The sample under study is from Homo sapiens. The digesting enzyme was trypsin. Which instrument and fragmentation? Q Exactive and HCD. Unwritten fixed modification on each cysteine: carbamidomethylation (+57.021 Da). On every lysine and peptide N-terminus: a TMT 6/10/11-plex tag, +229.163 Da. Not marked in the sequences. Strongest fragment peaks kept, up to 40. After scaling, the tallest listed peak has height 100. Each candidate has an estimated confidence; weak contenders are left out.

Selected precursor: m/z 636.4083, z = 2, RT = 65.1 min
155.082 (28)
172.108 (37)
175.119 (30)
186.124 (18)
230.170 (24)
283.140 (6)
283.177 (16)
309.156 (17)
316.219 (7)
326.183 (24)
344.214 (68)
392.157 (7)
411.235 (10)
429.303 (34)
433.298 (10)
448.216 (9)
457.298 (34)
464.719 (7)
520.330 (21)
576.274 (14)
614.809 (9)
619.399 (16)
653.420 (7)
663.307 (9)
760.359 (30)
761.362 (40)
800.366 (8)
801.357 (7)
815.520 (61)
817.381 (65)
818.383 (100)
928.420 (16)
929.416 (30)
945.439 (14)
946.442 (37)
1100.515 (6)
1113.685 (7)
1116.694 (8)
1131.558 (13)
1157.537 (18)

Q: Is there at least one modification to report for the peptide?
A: None to report.

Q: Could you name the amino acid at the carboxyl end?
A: Lysine [K].

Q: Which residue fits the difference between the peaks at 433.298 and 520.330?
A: Measured gap 87.032 versus residue mass 87.032: a match to serine (S).

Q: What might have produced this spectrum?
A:
* NIPVVSGK (confidence 99%)

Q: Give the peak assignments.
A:
cleaved tag 230.170
a(1) 316.219
b(1) 344.214
a(2) 429.303
y(2) 433.298
b(2) 457.298
y(3) 520.330
y(4) 619.399
b(4) 653.420
y(6) 815.520

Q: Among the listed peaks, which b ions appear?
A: b1, b2 and b4.

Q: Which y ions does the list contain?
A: y2, y3, y4 and y6.